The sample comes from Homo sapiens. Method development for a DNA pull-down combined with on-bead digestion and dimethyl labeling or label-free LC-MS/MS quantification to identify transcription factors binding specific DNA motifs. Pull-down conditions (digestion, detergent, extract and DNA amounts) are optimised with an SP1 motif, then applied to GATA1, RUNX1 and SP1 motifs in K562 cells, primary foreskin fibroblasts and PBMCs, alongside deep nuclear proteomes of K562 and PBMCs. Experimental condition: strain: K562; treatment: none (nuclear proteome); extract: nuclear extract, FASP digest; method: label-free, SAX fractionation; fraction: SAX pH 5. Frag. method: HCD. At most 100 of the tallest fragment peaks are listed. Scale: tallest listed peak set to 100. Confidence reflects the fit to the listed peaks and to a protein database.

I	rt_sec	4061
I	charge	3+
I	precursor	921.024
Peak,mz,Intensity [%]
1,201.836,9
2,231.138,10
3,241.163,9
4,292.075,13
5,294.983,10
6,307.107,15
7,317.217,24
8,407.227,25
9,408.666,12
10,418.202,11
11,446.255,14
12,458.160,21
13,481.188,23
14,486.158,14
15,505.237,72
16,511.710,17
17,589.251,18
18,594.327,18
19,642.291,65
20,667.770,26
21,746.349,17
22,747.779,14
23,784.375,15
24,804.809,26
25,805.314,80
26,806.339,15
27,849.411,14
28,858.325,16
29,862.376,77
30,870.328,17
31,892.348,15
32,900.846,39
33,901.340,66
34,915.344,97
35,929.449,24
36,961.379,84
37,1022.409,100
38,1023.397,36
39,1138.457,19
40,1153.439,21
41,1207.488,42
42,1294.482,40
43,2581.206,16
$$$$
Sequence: MGC[Carbamidomethyl]HGFRDPFEC[Carbamidomethyl]NMC[Carbamidomethyl]GYHSQDR
How sure: 90%
Mods: carbamidomethylation on C3, carbamidomethylation on C12 and carbamidomethylation on C15 | Molecular formula: C112H161N37O36S5 | Calculated mass: 2760.0509 Da | Protein's organism: Homo sapiens | Precursor neutral mass: 2760.050 Da | Residues the ladder does not order: M1-H4, G5-D8, P9-E11, G16-Y17, Q20-R22
What each peak is: internal MC[Carbamidomethyl] 292.075 | y3 418.202 | a4 458.160 | b8²⁺ 481.188 | b4 486.158 | y4 505.237 | y8²⁺ 511.710 | y5 642.291 | b11²⁺ 667.770 | b12²⁺ 747.779 | b13²⁺ 804.809 | y7 862.376 | b14²⁺ 870.328 | y14²⁺ 900.846 | y14²⁺ M+1 901.340 | precursor-NH3³⁺ 915.344 | b8 961.379 | y8 1022.409 | y18²⁺ 1138.457 | y9 1153.439